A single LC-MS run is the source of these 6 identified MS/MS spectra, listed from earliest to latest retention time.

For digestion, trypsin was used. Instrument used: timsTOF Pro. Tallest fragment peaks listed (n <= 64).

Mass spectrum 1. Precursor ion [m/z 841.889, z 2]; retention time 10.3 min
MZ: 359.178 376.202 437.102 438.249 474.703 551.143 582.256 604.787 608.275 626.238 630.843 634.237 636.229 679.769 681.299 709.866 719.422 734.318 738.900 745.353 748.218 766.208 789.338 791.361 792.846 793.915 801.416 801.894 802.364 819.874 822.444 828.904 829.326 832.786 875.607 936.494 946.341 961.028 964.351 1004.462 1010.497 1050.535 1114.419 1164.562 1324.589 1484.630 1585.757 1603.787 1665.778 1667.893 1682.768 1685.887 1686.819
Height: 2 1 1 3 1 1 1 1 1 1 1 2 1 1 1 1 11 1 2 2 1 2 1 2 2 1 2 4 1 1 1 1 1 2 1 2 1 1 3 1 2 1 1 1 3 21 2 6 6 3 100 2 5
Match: VVC[+57.0215]C[+57.0215]DGGTDPALGHPK
ID confidence: 0.90
Alternative assignments: none
Molecular formula: C69H111N21O24S2 | Calculated monoisotopic mass: 1681.7552 Da
Marked peaks: 359.18 = b3, 438.25 = y4, 634.24 = b5, 719.42 = y7, 734.32 = y14-NH3^2+, 946.34 = b9-H2O, 964.35 = b9, 1114.42 = b11-H2O, 1164.56 = y12, 1324.59 = y13, 1484.63 = y14, 1682.77 = p

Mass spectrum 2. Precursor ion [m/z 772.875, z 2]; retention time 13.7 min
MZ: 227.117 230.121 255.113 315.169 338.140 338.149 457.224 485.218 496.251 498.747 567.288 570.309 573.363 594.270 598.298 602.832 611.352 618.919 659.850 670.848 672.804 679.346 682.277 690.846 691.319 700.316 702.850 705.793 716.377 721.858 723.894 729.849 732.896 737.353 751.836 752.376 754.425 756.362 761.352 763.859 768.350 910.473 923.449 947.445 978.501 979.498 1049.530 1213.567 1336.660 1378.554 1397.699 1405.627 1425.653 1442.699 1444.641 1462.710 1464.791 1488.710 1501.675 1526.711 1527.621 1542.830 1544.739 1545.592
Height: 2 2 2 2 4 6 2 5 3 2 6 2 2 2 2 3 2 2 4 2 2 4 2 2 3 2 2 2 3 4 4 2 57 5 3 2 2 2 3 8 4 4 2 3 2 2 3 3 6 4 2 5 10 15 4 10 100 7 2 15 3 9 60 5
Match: AHEFIDNTINENK
ID confidence: 0.90
Alternative assignments: none
Molecular formula: C66H101N19O24 | Calculated monoisotopic mass: 1543.7267 Da
Marked peaks: 338.15 = b3, 457.22 = a4, 485.22 = b4, 570.31 = a5, 598.30 = b5, 737.35 = y12^2+, 763.86 = p-H2O^2+, 947.45 = y8, 1336.66 = y11, 1544.74 = p

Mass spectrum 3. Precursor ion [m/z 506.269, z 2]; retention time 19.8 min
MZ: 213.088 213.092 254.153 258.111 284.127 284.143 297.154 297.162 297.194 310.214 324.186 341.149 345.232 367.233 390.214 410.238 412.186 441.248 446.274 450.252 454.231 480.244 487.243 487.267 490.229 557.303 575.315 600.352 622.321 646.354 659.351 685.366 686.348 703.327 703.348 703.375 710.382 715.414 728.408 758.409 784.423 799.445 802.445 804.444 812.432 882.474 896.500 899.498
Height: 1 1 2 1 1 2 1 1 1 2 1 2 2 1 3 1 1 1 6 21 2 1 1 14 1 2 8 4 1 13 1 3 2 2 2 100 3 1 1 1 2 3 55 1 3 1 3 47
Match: DPAQIPWGK
ID confidence: 0.90
Alternative assignments: none
Molecular formula: C47H70N12O13 | Calculated monoisotopic mass: 1010.5185 Da
Marked peaks: 213.09 = b2, 284.13 = b3, 390.21 = y3, 412.19 = b4, 487.27 = y4, 600.35 = y5, 622.32 = b6, 728.41 = y6, 799.45 = y7, 896.50 = y8
Apparently also in the isolation window: IPVGAETLGR (2+, m/z 506.79): 310.21 = b3, 367.23 = b4, 446.27 = y4, 575.32 = y5, 646.35 = y6, 703.38 = y7, 802.45 = y8, 899.50 = y9

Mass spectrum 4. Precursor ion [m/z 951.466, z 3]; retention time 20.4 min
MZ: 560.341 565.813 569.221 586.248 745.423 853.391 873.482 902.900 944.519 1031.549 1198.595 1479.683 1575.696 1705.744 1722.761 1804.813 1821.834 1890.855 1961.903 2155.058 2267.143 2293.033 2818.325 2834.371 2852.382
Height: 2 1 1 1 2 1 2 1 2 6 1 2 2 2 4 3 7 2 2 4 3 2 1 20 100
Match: QAEQELSDAHEQLNEVSAQNASIAAAK
ID confidence: 0.90
Alternative assignments: none
Molecular formula: C117H190N36O47 | Calculated monoisotopic mass: 2851.3584 Da
Marked peaks: 560.34 = y6, 565.81 = y12^2+, 569.22 = b5-NH3, 586.25 = b5, 745.42 = y8, 873.48 = y9, 902.90 = b16-NH3^2+, 944.52 = y10, 1031.55 = y11, 1198.60 = y23^2+, 1479.68 = b13, 1575.70 = b14-H2O, 1705.74 = b15-NH3, 1722.76 = b15, 1804.81 = b16-NH3, 1821.83 = b16, 1890.86 = b17-H2O, 1961.90 = b18-H2O, 2267.14 = y22, 2293.03 = b21, 2852.38 = p

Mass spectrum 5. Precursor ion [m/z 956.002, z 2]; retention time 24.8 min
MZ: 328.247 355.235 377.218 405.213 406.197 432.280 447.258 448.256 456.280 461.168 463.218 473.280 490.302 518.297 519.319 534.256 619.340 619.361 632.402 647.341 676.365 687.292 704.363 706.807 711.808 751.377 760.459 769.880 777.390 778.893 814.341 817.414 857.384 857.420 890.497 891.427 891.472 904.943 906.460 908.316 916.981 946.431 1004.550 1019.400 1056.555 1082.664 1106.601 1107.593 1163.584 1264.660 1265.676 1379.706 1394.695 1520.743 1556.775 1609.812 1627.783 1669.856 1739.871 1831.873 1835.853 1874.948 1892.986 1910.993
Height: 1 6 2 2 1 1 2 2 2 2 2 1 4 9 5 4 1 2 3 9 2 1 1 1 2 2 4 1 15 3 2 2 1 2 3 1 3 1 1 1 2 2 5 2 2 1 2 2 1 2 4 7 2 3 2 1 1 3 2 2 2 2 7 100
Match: IGAIYEGTTNMQLSTIAK
ID confidence: 0.99
Alternative assignments: none
Molecular formula: C83H139N21O28S | Calculated monoisotopic mass: 1909.9819 Da
Marked peaks: 355.24 = b4, 432.28 = y4, 490.30 = a5, 518.30 = b5, 519.32 = y5, 632.40 = y6, 647.34 = b6, 676.37 = a7, 704.36 = b7, 760.46 = y7, 769.88 = y14-H2O^2+, 778.89 = y14^2+, 906.46 = b9, 1106.60 = y10, 1264.66 = y12, 1556.78 = y14, 1669.86 = y15, 1910.99 = p

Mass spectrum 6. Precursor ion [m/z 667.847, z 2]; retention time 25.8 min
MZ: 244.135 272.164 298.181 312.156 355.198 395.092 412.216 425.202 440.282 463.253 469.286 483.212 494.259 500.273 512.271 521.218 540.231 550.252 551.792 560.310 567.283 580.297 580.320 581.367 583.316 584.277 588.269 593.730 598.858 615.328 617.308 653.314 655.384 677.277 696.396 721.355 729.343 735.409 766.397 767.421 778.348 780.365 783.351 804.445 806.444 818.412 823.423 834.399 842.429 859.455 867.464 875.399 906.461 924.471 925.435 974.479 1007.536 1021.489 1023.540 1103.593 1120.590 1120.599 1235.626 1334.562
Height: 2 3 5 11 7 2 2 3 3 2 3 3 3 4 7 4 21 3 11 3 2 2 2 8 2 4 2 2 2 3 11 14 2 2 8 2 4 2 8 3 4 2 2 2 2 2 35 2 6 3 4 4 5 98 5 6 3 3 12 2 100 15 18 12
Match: VDPVTGLIDYDK
ID confidence: 0.99
Alternative assignments: none
Molecular formula: C60H95N13O21 | Calculated monoisotopic mass: 1333.6765 Da
Marked peaks: 312.16 = b3, 355.20 = int PVTG, 412.22 = y7^2+, 425.20 = y3, 494.26 = b5-H2O, 512.27 = b5, 540.23 = y4, 551.79 = y10-H2O^2+, 581.37 = int PVTGLI, 653.31 = y5, 766.40 = y6, 823.42 = y7, 906.46 = y8-H2O, 924.47 = y8, 1023.54 = y9, 1120.59 = y10, 1235.63 = y11